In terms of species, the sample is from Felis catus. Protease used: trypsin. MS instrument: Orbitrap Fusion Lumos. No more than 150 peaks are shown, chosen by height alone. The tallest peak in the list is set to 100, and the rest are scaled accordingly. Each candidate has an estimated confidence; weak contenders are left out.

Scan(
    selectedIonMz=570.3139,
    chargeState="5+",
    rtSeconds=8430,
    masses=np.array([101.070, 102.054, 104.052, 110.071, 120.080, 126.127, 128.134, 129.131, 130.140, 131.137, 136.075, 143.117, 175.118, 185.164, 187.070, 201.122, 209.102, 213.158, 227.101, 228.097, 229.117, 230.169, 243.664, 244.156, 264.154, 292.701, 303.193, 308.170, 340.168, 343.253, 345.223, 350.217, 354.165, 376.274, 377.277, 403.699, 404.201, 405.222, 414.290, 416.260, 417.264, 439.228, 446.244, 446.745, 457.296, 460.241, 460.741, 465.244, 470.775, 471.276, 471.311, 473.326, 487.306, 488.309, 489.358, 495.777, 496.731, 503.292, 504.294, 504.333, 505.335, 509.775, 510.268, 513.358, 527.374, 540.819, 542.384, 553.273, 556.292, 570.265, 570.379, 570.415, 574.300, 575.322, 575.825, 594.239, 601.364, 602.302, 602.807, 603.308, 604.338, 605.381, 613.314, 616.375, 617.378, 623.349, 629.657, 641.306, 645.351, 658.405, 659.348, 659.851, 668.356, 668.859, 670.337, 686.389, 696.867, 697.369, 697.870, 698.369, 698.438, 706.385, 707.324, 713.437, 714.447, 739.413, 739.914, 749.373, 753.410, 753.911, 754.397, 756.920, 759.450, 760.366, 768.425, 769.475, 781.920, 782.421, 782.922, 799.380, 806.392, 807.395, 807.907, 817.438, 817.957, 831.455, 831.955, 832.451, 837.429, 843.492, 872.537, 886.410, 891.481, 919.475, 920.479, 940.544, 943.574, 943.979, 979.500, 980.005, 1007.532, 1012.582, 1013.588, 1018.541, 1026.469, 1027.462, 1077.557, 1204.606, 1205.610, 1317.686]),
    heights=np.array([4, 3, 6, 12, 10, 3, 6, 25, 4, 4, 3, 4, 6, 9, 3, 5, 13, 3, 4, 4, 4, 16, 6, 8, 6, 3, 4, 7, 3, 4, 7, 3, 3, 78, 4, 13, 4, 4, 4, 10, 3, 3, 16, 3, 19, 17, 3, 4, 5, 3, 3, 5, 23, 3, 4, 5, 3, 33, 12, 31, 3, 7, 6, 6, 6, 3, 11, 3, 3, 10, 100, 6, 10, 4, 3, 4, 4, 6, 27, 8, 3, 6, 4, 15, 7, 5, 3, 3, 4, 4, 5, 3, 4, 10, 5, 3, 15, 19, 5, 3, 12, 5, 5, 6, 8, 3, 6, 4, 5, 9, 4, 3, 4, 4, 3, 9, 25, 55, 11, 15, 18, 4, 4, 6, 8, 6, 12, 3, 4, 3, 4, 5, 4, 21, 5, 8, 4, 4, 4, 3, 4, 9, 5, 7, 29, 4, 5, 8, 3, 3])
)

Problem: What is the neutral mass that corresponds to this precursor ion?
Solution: 2846.533 Da [(m/z − 1.00728) × 5].

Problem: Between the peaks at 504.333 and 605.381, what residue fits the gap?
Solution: Taking the difference yields 101.048, in agreement with threonine (T), residue mass 101.048.

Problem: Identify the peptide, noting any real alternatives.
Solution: VIHDHFGIVEGLMTTVHAITATQK[TMT6plex] [very high, 99%]

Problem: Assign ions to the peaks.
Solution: 101.070 -> Q immonium, 102.054 -> E immonium, 104.052 -> M immonium, 110.071 -> H immonium, 120.080 -> F immonium, 126.127 -> reporter, 128.134 -> reporter, 129.131 -> reporter, 130.140 -> reporter, 131.137 -> reporter, 185.164 -> a_2, 213.158 -> b_2, 230.169 -> tag ion, 244.156 -> y_2-NH3²⁺, 303.193 -> y_3²⁺, 308.170 -> int(VHA), 350.217 -> b_3, 376.274 -> y_1, 377.277 -> y_1 iso1, 403.699 -> b_7²⁺, 404.201 -> b_7²⁺ iso1, 439.228 -> int(TTVH), 460.241 -> b_8²⁺, 460.741 -> b_8²⁺ iso1, 465.244 -> b_4, 487.306 -> y_2-NH3, 488.309 -> y_2-NH3 iso1, 504.333 -> y_2, 505.335 -> y_2 iso1, 509.775 -> b_9²⁺, 540.819 -> y_8-H2O²⁺, 574.300 -> b_10²⁺, 602.302 -> b_5, 602.807 -> b_11²⁺, 603.308 -> b_11²⁺ iso1, 605.381 -> y_3, 629.657 -> b_17³⁺, 658.405 -> y_4-H2O, 659.348 -> b_12²⁺, 659.851 -> b_12²⁺ iso1, 749.373 -> b_6, 756.920 -> y_12-H2O²⁺, 759.450 -> y_5-H2O, 806.392 -> b_7, 807.395 -> b_7 iso1, 872.537 -> y_6-H2O, 891.481 -> a_8, 919.475 -> b_8, 920.479 -> b_8 iso1, 943.574 -> y_7-H2O, 943.979 -> b_17²⁺, 979.500 -> b_18²⁺, 980.005 -> b_18²⁺ iso1, 1018.541 -> b_9, 1077.557 -> b_20-H2O²⁺, 1204.606 -> b_11, 1205.610 -> b_11 iso1, 1317.686 -> b_12

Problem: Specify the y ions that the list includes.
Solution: y1, y2 and y3.